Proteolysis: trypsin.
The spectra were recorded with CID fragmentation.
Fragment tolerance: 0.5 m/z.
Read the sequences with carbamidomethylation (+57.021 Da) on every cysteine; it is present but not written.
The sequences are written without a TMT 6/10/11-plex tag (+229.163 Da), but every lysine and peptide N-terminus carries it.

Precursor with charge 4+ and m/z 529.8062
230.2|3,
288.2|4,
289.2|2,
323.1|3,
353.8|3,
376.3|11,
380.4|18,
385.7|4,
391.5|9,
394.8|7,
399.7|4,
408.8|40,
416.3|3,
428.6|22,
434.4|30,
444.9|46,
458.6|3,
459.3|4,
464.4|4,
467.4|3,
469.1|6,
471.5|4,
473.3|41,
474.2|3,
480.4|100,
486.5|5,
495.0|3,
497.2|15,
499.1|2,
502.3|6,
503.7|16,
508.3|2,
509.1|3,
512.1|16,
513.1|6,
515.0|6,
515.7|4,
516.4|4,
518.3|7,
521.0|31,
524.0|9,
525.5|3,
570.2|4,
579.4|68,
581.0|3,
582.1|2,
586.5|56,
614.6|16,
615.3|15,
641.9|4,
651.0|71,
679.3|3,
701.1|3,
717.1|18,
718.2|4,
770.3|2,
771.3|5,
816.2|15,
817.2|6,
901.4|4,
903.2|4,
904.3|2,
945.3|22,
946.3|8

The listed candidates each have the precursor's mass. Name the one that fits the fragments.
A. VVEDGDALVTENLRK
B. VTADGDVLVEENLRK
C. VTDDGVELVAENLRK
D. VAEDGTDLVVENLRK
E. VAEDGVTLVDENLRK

(C)

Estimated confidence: 99%
Marked peaks:
- y1, 376.3
- y4^2+, 380.4
- y8^3+, 391.5
- b6^2+, 408.8
- y9^3+, 434.4
- y5^2+, 444.9
- b7^2+, 473.3
- y6^2+ or y11-H2O^3+, 480.4
- b9^2+, 579.4
- y8^2+, 586.5
- b10^2+, 614.6
- y9^2+, 651.0
- b5, 717.1
- b5 M+1, 718.2
- b6, 816.2
- b6 M+1, 817.2
- b7, 945.3
- b7 M+1, 946.3